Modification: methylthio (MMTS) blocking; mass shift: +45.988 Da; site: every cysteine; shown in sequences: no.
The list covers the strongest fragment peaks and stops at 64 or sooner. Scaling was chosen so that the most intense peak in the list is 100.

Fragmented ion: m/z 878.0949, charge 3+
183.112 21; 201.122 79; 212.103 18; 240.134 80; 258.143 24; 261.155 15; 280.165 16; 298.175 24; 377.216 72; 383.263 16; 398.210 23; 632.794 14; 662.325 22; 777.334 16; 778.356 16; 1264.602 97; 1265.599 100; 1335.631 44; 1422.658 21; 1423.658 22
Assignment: VTGFPSLITM[Oxidation]FSAPNYLDTYHNK - strong
PTMs: oxidation on M10 | Molecular formula: C121H178N28O36S | Calculated mass: 2631.2679 Da | Precursor mass error: -1.9 ppm | Share of listed intensity explained: 84% | From protein: Serine/threonine-protein phosphatase 2B catalytic subunit A1 (CNA1, P23287) | Location: 332-354
Annotated peaks: y2 (261.16) | y3 (398.21) | y5 (662.33) | y10 (1264.60) | y10++ (632.79) | y11 (1335.63) | y12 (1422.66) | b2 (201.12) | b3 (258.14) | b2-H2O (183.11) | b3-H2O (240.13) | int PN (212.10) | int PSL-H2O (280.17) | int PSL (298.18) | y10 isotope (1265.60) | y12 isotope (1423.66)

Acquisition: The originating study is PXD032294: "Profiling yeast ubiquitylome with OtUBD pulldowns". The sample comes from Saccharomyces cerevisiae. Sample details: material: whole cell lysate, affinity pulldown eluate; medium: YPD; time: mid-exponential phase. Cleavage enzyme: trypsin. The mass spectrometer was Q Exactive.